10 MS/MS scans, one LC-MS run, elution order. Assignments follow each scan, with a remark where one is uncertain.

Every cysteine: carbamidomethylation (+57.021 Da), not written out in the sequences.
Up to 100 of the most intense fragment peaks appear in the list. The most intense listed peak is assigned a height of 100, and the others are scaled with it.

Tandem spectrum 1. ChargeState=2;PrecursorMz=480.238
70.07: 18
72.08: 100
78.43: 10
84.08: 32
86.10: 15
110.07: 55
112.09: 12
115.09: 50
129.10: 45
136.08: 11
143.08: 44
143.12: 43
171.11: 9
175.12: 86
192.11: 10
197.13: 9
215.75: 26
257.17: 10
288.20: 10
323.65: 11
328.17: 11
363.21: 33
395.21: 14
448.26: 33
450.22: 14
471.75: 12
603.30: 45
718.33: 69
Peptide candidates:
1. AAVDGYHAR (medium)
Neutral mass: 958.461 Da
Explained peaks: 72.08 [V immonium], 110.07 [H immonium], 112.09 [R-NH3 immonium], 115.09 [a(2)], 136.08 [Y immonium], 143.08 [b(2)], 143.12 [internal-AV-CO], 171.11 [internal-AV], 175.12 [y(1)], 603.30 [y(5)], 718.33 [y(6)]

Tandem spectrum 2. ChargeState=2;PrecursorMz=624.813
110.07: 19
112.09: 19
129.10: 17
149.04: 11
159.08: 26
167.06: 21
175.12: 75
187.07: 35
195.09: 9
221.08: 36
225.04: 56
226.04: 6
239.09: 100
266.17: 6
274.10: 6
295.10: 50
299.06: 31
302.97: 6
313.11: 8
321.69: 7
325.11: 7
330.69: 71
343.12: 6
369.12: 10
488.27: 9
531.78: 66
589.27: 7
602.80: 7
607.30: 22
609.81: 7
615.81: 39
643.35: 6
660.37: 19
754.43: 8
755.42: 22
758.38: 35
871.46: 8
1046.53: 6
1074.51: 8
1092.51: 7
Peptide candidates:
1. GESSIDETVRR (medium)
Neutral mass: 1247.611 Da
Explained peaks: 112.09 [R-NH3 immonium], 159.08 [a(2)], 175.12 [y(1)], 187.07 [b(2)], 274.10 [b(3)], 321.69 [y(5)-H2O^2], 330.69 [y(5)^2], 343.12 [b(4)-H2O], 488.27 [y(8)^2], 531.78 [y(9)^2], 615.81 [precursor-H2O^2], 643.35 [y(5)-NH3], 758.38 [y(6)-NH3], 871.46 [y(7)-NH3], 1074.51 [b(10)]

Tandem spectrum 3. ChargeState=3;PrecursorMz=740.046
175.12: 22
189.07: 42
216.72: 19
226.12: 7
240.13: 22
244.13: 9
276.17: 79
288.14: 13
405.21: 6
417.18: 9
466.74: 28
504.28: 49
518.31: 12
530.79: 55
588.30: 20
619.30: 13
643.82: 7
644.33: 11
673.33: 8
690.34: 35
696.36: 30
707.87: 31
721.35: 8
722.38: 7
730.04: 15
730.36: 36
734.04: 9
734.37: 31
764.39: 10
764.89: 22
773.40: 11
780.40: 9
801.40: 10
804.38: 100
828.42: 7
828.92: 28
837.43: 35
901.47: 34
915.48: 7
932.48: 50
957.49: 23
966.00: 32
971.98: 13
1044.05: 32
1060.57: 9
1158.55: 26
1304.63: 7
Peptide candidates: unidentified
Neutral mass: 2217.116 Da

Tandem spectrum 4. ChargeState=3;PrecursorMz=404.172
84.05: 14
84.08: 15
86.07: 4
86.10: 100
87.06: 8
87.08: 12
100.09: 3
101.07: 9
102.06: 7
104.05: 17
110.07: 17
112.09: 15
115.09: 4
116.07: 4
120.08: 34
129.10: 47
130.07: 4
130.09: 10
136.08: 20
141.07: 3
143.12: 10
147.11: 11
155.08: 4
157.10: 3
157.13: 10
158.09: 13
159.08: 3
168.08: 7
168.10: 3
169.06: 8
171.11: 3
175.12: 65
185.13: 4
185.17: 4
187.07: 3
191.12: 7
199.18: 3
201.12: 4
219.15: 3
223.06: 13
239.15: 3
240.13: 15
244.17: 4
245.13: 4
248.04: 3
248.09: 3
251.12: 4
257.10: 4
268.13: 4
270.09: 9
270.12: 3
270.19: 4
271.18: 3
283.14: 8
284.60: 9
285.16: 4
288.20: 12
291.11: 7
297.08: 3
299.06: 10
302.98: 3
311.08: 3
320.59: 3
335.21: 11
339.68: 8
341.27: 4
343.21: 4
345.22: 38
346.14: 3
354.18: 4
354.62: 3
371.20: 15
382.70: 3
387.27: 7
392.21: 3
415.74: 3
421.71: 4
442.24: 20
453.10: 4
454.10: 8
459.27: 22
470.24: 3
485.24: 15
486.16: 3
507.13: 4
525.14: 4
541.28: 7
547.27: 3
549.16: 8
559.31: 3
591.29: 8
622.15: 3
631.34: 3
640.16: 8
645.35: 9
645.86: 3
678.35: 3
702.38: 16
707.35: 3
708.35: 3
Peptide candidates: not identified
Neutral mass: 1209.494 Da

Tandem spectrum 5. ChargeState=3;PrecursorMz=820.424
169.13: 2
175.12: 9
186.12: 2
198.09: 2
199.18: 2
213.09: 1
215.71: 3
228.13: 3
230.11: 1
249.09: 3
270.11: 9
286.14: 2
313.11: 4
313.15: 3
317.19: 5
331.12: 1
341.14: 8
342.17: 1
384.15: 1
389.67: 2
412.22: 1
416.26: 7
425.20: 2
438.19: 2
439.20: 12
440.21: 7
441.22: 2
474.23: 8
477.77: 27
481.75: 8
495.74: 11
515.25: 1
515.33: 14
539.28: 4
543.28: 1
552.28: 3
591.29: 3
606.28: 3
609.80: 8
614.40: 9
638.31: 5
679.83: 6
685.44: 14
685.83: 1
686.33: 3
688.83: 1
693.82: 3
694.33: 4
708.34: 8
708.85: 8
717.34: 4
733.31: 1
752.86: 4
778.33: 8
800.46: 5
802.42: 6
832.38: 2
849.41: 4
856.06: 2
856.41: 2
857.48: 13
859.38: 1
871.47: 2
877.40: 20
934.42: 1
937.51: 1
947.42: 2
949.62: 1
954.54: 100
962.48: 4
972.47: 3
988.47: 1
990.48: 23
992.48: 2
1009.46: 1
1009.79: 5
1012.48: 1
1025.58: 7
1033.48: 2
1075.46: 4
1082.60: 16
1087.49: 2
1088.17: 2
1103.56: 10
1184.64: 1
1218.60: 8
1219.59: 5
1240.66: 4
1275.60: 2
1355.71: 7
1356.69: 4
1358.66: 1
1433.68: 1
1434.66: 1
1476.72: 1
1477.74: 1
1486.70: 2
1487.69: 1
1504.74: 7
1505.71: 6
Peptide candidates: no confident match
Neutral mass: 2458.250 Da

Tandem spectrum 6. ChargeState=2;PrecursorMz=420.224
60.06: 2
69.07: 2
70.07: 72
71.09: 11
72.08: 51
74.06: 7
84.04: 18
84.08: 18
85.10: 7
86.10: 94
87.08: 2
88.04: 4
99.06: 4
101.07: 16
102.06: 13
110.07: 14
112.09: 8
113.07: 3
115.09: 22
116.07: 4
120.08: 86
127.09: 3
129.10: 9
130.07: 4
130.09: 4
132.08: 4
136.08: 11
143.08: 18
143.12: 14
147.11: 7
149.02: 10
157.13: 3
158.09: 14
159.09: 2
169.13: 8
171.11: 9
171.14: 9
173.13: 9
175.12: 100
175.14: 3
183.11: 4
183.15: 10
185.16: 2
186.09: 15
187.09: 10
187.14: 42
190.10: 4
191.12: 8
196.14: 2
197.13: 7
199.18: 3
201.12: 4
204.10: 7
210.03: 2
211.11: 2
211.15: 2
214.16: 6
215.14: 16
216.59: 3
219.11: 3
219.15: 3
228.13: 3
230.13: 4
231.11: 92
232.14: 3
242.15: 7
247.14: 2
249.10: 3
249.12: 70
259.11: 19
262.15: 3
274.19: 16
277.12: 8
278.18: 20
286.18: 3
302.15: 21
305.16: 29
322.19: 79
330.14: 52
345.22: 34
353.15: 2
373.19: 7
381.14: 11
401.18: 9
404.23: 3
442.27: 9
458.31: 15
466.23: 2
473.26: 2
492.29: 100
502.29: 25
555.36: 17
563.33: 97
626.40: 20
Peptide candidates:
1. EFAAVFR (low)
Neutral mass: 838.433 Da
Explained peaks: 72.08 [V immonium], 84.04 [E-H2O immonium], 102.06 [a(1)], 112.09 [R-NH3 immonium], 115.09 [internal-AA-CO], 120.08 [F immonium], 143.08 [internal-AA], 143.12 [internal-AV-CO], 158.09 [y(1)-NH3], 171.11 [internal-AV], 175.12 [y(1)], 191.12 [internal-FA-CO], 219.11 [internal-FA], 219.15 [internal-VF-CO], 242.15 [internal-AAV], 247.14 [internal-VF], 249.12 [a(2)], 259.11 [b(2)-H2O], 277.12 [b(2)], 305.16 [y(2)-NH3], 322.19 [y(2)], 330.14 [b(3)-H2O], 401.18 [b(4)-H2O], 404.23 [y(3)-NH3], 492.29 [y(4)], 563.33 [y(5)]

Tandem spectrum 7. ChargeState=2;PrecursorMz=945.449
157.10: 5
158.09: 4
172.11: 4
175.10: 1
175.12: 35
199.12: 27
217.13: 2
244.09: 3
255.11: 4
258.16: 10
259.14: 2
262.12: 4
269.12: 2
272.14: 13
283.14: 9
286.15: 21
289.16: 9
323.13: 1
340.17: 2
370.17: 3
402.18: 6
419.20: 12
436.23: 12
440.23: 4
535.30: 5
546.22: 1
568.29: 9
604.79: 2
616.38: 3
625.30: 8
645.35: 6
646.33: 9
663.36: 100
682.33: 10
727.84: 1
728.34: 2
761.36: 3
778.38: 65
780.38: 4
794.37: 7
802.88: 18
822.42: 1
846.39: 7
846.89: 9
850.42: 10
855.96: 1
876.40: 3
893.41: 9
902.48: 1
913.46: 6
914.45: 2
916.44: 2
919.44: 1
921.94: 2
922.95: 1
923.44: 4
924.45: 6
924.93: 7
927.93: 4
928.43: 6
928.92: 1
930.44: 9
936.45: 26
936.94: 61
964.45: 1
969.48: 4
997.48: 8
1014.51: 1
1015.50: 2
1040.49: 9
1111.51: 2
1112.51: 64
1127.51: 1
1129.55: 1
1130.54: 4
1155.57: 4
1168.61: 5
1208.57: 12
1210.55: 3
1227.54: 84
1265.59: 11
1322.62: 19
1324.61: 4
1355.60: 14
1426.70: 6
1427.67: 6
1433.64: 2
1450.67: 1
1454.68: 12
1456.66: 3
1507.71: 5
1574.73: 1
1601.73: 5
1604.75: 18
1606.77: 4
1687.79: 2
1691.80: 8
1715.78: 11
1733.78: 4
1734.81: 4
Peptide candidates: unassigned
Neutral mass: 1888.883 Da

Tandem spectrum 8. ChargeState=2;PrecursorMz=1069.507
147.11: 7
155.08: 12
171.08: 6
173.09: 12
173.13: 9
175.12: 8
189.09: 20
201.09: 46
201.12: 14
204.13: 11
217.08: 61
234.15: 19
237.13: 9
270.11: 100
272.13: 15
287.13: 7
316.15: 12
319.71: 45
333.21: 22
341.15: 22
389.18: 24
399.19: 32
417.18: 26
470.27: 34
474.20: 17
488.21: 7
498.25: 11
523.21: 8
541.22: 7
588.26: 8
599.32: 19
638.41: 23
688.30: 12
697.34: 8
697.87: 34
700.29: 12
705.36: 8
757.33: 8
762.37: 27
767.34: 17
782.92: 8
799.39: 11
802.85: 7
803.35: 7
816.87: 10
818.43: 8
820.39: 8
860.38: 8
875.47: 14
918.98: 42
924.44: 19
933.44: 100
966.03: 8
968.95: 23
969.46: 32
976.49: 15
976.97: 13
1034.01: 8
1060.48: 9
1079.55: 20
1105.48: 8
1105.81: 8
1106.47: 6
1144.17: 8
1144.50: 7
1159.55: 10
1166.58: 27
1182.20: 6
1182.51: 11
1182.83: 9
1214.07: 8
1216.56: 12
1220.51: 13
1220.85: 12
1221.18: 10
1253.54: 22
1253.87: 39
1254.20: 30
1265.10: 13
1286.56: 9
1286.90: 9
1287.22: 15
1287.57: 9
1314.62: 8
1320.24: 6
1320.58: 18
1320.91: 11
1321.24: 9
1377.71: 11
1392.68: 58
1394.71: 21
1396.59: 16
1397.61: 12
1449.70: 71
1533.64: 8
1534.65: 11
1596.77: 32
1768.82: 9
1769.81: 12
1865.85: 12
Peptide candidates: unidentified
Neutral mass: 2136.999 Da

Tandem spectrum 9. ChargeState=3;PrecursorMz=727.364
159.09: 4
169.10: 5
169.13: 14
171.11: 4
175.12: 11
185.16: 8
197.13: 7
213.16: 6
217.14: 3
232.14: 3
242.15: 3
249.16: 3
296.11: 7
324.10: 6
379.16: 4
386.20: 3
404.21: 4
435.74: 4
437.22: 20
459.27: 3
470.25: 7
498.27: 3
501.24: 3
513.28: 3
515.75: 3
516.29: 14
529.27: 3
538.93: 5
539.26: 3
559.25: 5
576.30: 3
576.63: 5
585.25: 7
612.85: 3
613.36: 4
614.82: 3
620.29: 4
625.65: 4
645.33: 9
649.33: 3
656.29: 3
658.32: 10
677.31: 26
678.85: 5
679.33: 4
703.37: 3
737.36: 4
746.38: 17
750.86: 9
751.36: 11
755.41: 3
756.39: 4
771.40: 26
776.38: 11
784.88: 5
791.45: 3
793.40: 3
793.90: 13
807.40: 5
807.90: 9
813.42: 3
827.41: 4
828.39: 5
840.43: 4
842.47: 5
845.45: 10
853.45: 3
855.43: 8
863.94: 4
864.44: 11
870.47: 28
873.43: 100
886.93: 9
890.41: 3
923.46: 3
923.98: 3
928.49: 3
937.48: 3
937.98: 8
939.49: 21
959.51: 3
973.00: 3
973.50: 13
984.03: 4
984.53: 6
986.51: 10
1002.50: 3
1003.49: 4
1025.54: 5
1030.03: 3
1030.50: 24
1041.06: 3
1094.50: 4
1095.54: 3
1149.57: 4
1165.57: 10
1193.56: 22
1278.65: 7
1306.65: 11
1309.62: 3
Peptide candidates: none found
Neutral mass: 2179.070 Da

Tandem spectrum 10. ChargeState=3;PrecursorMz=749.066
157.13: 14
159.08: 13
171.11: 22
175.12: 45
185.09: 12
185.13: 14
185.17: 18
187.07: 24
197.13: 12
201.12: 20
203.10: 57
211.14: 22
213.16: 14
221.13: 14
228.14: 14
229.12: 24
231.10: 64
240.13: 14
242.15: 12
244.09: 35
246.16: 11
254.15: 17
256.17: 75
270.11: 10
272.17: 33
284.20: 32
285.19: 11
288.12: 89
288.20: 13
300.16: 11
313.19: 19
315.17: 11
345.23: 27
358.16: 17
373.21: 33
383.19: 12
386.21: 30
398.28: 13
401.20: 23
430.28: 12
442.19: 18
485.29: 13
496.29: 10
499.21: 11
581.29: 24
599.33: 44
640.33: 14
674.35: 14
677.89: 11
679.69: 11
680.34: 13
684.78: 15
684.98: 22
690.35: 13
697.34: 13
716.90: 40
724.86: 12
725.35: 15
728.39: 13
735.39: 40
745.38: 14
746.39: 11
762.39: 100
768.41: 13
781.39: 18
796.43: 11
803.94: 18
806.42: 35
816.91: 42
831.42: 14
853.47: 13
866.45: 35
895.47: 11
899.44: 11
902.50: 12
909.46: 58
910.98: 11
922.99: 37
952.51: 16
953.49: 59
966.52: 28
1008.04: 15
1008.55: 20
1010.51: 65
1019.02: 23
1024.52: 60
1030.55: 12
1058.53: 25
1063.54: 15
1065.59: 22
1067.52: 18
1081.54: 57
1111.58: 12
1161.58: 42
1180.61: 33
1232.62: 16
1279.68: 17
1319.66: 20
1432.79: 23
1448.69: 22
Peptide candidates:
1. AALLGPASADVVVATFYNVNPR (fairly high)
Mods: none
Chemical formula: C102H161N27O30
Calculated monoisotopic mass: 2244.1903 Da
Neutral mass: 2244.176 Da
Explained peaks: 175.12 [y(1)], 256.17 [b(3)], 272.17 [y(2)], 284.20 [internal-LLG], 386.21 [y(3)], 442.19 [internal-PASAD], 485.29 [y(4)], 599.33 [y(5)], 762.39 [y(6)], 909.46 [y(7)], 966.52 [b(11)], 1010.51 [y(8)], 1063.54 [y(9)-H2O], 1065.59 [b(12)], 1081.54 [y(9)], 1180.61 [y(10)], 1279.68 [y(11)]

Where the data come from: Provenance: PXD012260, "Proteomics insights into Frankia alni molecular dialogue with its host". In terms of species, the sample is from Frankia alni ACN14a. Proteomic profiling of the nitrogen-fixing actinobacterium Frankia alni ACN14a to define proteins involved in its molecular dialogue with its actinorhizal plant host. Sample conditions: strain: ACN14a. Enzyme used for proteolysis: trypsin. Mass spectrometer: Q Exactive.